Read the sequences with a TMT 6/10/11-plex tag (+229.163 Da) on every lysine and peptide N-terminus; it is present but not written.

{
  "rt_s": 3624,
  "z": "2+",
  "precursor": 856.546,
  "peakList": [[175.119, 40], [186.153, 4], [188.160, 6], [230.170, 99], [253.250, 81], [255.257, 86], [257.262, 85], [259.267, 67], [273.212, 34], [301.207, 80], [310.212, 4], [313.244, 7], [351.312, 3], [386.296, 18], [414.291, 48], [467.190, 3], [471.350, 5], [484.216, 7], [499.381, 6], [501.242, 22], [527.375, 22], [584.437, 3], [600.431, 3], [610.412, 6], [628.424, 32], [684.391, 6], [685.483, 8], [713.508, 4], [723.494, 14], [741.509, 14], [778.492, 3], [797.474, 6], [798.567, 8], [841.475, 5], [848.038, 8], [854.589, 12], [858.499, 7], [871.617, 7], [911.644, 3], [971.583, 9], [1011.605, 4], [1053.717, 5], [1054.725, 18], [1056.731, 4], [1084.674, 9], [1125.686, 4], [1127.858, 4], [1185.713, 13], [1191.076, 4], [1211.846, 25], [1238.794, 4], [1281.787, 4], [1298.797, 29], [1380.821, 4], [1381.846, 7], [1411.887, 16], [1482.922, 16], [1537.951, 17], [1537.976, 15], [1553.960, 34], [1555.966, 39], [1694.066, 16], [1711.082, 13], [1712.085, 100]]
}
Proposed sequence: unknown

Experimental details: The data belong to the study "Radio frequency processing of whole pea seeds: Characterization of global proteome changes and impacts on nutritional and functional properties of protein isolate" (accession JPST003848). Organism: Lathyrus oleraceus subsp. oleraceus. Recorded for this sample: material: seed protein isolate. Cleavage enzyme: trypsin. The mass spectrometer was Q Exactive.